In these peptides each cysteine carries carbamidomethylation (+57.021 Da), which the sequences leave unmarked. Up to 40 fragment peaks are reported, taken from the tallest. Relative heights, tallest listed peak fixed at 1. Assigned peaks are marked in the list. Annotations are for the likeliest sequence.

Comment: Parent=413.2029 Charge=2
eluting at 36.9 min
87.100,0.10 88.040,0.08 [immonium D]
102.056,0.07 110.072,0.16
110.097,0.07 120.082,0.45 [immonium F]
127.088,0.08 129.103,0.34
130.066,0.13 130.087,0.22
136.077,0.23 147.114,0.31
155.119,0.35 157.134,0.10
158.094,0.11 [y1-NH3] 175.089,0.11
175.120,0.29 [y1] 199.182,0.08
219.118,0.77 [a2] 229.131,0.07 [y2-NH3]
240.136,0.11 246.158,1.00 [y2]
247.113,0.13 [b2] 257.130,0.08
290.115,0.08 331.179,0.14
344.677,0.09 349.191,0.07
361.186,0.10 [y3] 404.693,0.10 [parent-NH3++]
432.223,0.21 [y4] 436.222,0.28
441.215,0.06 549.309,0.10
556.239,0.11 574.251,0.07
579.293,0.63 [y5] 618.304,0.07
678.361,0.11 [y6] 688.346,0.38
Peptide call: M[Oxidation]VFADAR, probability 99%
Modified residues: oxidation on M1; Theoretical neutral mass: 824.3851 Da; Intensity explained: 51%; Bonds covered: 6 of 6; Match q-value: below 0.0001; Neutral mass: 824.391 Da; Order taken from the database: none

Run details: Sample origin: Bombyx mori. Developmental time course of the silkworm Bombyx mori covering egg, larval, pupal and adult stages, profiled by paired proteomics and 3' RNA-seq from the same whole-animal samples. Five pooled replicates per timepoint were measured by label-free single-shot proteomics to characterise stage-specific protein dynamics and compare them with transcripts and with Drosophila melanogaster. Experimental condition: material: whole animal; time: egg, freshly laid (white); stage: egg. Proteins were subjected to digestion with trypsin. Data were collected with HCD fragmentation on Orbitrap Exploris 480.